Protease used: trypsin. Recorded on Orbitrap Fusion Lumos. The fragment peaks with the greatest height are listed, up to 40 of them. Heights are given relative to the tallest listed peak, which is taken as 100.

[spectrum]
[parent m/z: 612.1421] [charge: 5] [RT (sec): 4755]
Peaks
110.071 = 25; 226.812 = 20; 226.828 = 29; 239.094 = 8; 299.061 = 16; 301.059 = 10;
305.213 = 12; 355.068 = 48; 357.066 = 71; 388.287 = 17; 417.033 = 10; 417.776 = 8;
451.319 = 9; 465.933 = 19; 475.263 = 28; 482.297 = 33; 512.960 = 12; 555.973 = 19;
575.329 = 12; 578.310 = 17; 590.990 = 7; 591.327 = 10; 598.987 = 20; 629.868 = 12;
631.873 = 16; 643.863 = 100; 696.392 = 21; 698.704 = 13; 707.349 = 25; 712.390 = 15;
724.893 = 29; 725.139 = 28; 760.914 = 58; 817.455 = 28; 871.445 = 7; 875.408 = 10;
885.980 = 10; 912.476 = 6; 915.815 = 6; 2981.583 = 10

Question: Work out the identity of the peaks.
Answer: y4²⁺ = 417.776, y5²⁺ = 482.297, y7²⁺ = 575.329, y8²⁺ = 631.873, y9²⁺ = 696.392, y10²⁺ = 760.914, y11²⁺ = 817.455, y12²⁺ = 885.980, y12³⁺ = 590.990, b3 = 578.310, b4 = 707.349, b6²⁺ = 643.863, b7²⁺ = 712.390, b7³⁺ = 475.263, b8³⁺ = 512.960, b9³⁺ = 555.973, b10³⁺ = 598.987, b13³⁺ = 698.704, imm H = 110.071, whole tag = 305.213, y12³⁺ M+1 = 591.327

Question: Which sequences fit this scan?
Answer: [TMTpro]-TGDEFK[TMTpro]HLEELADEINK[TMTpro]R
Match probability: 99%

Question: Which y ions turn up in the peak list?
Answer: y4, y5, y7, y8, y9, y10, y11 and y12.